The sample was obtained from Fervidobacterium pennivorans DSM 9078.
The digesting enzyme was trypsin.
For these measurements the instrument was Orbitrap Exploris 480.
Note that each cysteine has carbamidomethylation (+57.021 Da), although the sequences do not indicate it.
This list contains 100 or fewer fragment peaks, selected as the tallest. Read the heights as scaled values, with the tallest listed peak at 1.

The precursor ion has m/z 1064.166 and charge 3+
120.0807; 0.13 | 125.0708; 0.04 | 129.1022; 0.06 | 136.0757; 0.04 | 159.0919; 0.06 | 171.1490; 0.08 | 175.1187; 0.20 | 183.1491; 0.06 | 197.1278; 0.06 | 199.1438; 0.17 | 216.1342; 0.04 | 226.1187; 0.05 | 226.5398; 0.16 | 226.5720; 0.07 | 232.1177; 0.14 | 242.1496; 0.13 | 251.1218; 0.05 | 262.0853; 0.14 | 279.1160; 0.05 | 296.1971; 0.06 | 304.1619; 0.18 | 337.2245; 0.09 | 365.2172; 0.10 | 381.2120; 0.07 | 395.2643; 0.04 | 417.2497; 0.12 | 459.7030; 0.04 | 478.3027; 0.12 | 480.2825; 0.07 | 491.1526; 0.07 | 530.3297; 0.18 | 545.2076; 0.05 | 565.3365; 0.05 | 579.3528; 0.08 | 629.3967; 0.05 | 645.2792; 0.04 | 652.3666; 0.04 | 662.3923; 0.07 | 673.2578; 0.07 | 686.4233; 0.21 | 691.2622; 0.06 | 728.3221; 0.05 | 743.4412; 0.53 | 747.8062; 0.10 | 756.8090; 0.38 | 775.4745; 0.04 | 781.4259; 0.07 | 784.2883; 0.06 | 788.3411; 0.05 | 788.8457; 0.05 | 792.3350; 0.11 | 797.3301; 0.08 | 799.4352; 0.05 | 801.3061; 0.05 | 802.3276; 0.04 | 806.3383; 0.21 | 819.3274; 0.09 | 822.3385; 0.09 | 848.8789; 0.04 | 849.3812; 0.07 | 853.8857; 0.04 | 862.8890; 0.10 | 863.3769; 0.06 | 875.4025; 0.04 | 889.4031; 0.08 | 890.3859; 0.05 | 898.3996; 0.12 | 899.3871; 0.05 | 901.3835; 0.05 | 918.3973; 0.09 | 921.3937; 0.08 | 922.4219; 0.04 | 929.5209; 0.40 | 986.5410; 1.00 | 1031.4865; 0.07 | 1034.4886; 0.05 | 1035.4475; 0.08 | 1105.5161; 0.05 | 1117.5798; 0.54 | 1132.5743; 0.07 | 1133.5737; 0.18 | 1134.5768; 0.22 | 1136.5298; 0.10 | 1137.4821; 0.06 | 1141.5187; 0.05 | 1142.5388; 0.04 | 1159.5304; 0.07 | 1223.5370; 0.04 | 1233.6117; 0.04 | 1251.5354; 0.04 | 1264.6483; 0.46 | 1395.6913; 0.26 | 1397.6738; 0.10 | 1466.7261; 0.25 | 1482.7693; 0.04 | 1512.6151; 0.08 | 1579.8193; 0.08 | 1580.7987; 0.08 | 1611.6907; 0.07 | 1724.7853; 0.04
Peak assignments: 175.1187 y1 | 304.1619 y2 | 417.2497 y3 | 530.3297 y4 | 629.3967 y5 | 686.4233 y6 | 743.4412 y7 | 929.5209 y8 | 986.5410 y9 | 1117.5798 y10 | 1264.6483 y11 | 1395.6913 y12 | 1466.7261 y13 | 1579.8193 y14 | 262.0853 b2 | 491.1526 b4 | 691.2622 b6 | 1035.4475 b9 | 1223.5370 b11 | 1512.6151 b14 | 756.8090 b14 2+ | 1611.6907 b15 | 806.3383 b15 2+ | 1724.7853 b16 | 862.8890 b16 2+ | 898.3996 b17 2+ | 673.2578 b6-H2O | 747.8062 b14-H2O 2+ | 797.3301 b15-H2O 2+ | 853.8857 b16-H2O 2+ | 889.4031 b17-H2O 2+ | 216.1342 int(SK) | 251.1218 int(MF-CO) | 279.1160 int(MF) | 120.0807 F immonium | 159.0919 W immonium
Putative peptide: TCNDTVSKETSSSDVIAMFMGWGGVLIER
Conf.: almost certain
Modified residues: only the fixed ones; Calculated mass: 3189.4781 Da; Explained intensity: 59%; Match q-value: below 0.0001; Organism: Fervidobacterium pennivorans; Precursor neutral mass: 3189.476 Da